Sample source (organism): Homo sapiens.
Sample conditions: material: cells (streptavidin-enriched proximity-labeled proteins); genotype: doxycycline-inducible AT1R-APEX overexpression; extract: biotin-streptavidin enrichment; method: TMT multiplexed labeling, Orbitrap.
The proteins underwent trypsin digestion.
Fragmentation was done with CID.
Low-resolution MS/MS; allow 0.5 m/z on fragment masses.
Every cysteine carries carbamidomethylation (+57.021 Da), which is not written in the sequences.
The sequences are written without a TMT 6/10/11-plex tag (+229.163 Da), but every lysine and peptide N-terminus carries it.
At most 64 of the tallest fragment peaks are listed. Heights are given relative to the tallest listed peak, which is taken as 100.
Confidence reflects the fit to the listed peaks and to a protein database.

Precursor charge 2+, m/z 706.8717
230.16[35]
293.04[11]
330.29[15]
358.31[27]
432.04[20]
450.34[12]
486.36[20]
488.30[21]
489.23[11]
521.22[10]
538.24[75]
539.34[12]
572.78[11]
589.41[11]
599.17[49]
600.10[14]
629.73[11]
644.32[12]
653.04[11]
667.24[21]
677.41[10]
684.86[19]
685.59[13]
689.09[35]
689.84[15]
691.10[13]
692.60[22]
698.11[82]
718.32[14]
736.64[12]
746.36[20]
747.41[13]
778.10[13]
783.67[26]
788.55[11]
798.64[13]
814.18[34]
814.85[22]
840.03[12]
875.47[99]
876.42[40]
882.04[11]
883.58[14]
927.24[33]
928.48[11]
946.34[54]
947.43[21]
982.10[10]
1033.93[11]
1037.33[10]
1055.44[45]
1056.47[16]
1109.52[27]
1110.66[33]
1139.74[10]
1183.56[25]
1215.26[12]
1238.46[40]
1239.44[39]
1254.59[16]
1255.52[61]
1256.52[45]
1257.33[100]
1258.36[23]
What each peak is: {"330.29": "a1", "358.31": "b1", "486.36": "b2", "521.22": "y4-NH3", "538.24": "y4", "539.34": "y4 iso1", "599.17": "b3", "600.10": "b3 iso1", "667.24": "y5", "698.11": "p-H2O^2", "746.36": "b4", "814.18": "y6", "875.47": "b5", "876.42": "b5 iso1", "927.24": "y7", "946.34": "b6", "947.43": "b6 iso1", "1055.44": "y8", "1056.47": "y8 iso1", "1109.52": "b7", "1238.46": "b8"}
Best hit: QQLFEAYER [very strong, 99%]
Modified residues: only the fixed ones
Monoisotopic mass: 1411.7299 Da
Bonds covered: 8 of 8
Protein match: Centrosomal protein of 152 kDa (CEP152, O94986)
Neutral mass: 1411.729 Da
Residues whose order the peaks leave open: none